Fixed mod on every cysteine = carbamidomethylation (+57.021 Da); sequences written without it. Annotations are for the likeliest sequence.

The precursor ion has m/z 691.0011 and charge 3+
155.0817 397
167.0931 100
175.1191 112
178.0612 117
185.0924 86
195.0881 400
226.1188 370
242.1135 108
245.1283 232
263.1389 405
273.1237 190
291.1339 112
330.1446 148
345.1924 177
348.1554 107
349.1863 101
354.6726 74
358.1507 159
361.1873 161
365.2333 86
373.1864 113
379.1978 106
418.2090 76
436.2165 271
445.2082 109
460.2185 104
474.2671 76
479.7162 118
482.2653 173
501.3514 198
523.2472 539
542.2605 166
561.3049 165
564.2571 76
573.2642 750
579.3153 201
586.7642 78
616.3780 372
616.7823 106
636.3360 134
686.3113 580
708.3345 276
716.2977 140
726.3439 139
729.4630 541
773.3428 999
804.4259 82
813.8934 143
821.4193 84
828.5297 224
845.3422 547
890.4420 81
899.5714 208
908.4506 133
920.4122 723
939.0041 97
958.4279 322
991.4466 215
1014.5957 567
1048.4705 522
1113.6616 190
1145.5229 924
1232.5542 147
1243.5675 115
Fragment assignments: 155.0817 (int(GP)), 175.1191 (y1), 185.0924 (int(PS)), 226.1188 (int(PGA)), 242.1135 (int(SPG)), 263.1389 (a2), 273.1237 (b2-H2O), 291.1339 (b2), 330.1446 (b3-H2O), 348.1554 (b3), 349.1863 (y3), 373.1864 (int(PGAF)), 379.1978 (int(PPPS)), 418.2090 (y4-H2O), 436.2165 (y4), 445.2082 (b4), 460.2185 (int(PGAFS)), 523.2472 (y5), 542.2605 (b5), 564.2571 (y11-H2O++), 573.2642 (y11++), 579.3153 (int(PPPSLS)), 616.7823 (y12++), 686.3113 (y6), 708.3345 (b7-H2O), 726.3439 (b7), 773.3428 (y7), 813.8934 (y16++), 821.4193 (b8-H2O), 908.4506 (b9-H2O), 920.4122 (y8), 991.4466 (y9), 1048.4705 (y10), 1145.5229 (y11), 1232.5542 (y12)
Possible sequences:
1. (ac)-TFGPPPSLSPGAFSYSSSSR, 65%
2. something unlisted, 35%

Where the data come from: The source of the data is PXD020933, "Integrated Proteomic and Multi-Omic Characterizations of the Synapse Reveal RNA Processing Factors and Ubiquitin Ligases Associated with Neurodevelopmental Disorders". Species in the dataset: Homo sapiens and Mus musculus. Conditions of this sample: strain: hiPSC-derived induced neurons; material: induced neurons; time: 3 weeks; extract: postsynaptic density fraction. The digestion used trypsin. Tandem mass spectra were obtained on Q Exactive by means of HCD fragmentation.